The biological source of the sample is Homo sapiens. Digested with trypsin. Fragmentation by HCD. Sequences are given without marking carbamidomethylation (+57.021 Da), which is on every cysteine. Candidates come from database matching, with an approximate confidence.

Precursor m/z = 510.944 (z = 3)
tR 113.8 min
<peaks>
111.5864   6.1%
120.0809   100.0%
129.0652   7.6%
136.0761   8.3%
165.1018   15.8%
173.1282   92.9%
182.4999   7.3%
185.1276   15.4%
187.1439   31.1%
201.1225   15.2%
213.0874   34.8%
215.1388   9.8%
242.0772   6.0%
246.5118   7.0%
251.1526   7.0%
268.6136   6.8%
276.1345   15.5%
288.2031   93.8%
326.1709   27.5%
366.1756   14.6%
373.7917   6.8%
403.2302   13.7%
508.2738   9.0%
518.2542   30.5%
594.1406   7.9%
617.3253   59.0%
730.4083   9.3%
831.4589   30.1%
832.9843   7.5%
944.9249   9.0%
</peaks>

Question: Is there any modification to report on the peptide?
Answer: No, none.

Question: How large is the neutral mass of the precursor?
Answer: Using (m/z − 1.00728) × 3, the mass is 1529.810 Da.

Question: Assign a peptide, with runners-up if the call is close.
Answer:
1) FQPDLVTIVDDLR | near certain

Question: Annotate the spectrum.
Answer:
  288.2031 y2 +LR
  403.2302 y3 +D
  518.2542 y4 +D
  617.3253 y5 +V
  730.4083 y6 +I
  831.4589 y7 +T
  276.1345 b2 +FQ
  173.1282 int VT-CO
  187.1439 int TI-CO
  201.1225 int VT
  213.0874 int PD
  215.1388 int TI
  326.1709 int PDL
  120.0809 immonium F

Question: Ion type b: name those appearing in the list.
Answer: b2.

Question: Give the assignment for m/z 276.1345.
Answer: You are looking at b2 at m/z 276.1345, which corresponds to the first 2 residues (FQ), charge 1+.